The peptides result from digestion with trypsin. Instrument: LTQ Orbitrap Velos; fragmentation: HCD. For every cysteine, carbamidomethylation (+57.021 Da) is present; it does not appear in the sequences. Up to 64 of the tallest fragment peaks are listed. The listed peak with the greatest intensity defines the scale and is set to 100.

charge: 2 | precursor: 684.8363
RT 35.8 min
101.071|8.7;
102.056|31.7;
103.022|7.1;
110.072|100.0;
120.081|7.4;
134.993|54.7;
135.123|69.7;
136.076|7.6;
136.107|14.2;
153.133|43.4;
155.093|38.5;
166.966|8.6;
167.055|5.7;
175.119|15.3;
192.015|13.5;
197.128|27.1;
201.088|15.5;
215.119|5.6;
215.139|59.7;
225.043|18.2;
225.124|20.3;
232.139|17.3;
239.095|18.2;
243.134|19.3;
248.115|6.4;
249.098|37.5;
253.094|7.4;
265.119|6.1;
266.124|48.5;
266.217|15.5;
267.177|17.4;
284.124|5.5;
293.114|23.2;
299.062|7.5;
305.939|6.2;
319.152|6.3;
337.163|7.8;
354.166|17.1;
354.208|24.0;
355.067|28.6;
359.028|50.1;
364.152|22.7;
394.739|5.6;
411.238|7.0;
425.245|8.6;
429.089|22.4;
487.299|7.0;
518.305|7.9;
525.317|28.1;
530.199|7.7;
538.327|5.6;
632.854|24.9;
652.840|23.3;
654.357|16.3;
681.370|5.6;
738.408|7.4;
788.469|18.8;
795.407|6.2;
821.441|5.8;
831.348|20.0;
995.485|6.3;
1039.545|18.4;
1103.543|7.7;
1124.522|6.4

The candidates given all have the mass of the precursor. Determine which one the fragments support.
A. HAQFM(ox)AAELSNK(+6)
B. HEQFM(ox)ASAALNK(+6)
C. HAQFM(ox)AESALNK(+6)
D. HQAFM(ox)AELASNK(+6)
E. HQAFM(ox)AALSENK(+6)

D, which is HQAFM(ox)AELASNK(+6). The matched b and y ions number 5 for A, 2 for B, 6 for C, 10 for D and 6 for E.

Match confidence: high
Marked peaks: immonium Q 101.071, immonium E 102.056, immonium H 110.072, immonium F 120.081, y1-H2O+ 135.123, y1-NH3+ 136.107, y1+ 153.133, b2-H2O+ 248.115, b2-NH3+ 249.098, b2+ 266.124, y2+ 267.177, b3-H2O+ 319.152, b3+ 337.163, y3+ 354.208, y4+ 425.245, y5+ 538.327, precursor-CH4SO++ 652.840, y7+ 738.408, y8-CH4SO+ 821.441, b7+ 831.348, y10-CH4SO+ 1039.545, y10+ 1103.543